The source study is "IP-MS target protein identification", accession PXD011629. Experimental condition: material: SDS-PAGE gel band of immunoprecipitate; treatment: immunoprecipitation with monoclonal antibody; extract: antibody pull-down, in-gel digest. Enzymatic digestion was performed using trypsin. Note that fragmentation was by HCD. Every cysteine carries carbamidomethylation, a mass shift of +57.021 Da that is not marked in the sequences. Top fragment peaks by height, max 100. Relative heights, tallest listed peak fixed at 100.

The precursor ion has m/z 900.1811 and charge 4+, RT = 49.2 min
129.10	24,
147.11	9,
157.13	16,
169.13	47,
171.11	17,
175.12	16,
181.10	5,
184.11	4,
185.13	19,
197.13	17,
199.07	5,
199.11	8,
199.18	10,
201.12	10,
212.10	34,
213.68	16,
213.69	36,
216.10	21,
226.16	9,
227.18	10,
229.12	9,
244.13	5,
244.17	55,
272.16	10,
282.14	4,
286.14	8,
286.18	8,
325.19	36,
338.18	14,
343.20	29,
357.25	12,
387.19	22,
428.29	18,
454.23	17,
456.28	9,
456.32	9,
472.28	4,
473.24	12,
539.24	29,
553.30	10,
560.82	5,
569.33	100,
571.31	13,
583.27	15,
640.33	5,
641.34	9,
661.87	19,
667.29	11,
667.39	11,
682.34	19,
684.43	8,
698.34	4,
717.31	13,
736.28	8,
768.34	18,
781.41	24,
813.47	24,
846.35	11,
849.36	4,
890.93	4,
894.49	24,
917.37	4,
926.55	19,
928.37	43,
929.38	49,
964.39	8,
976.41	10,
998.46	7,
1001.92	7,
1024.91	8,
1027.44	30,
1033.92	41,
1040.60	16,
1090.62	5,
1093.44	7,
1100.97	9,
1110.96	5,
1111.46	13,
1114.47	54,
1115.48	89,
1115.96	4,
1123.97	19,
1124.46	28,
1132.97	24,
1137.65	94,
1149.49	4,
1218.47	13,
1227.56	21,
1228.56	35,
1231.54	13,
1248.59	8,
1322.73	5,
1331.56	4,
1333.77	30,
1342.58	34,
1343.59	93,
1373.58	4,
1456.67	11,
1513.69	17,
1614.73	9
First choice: SQKEEDEQEDLTKDM(ox)EDPTPVPNIEEVVLPK
Reliability: firm
Elemental formula: C152H245N37O61S
Theoretical neutral mass: 3596.6927 Da
Share of listed intensity explained: 39%
Bond coverage: 18 of 30
Source protein: SWI/SNF complex subunit SMARCC1 (SMARCC1, Q92922)
Residues: 357-387
Organism: Homo sapiens
Order not fixed by the main ion series: S1-Q2, K3-E4, E5-D6, Q8-D10, T12-E16, P18-T19, P20-V21, E26-V27
Peak annotations: 147.11 is y1; 244.17 is y2; 357.25 is y3; 456.32 is y4; 684.43 is y6; 813.47 is y7; 926.55 is y8; 1040.60 is y9; 1137.65 is y10; 569.33 is y10^2; 1333.77 is y12; 667.39 is y12^2; 216.10 is b2; 473.24 is b4; 717.31 is b6; 846.35 is b7; 1218.47 is b10; 1331.56 is b11; 976.41 is b16^2; 1033.92 is b17^2; 1132.97 is b19^2; 129.10 is y1-18; 226.16 is y2-18; 560.82 is y10-17^2; 199.07 is b2-17; 1024.91 is b17-18^2; 1123.97 is b19-18^2; 1124.46 is b19-17^2; 325.19 is internal PNI; 387.19 is internal KEE; 454.23 is internal PNIE; 583.27 is internal PNIEE; 682.34 is internal PNIEEV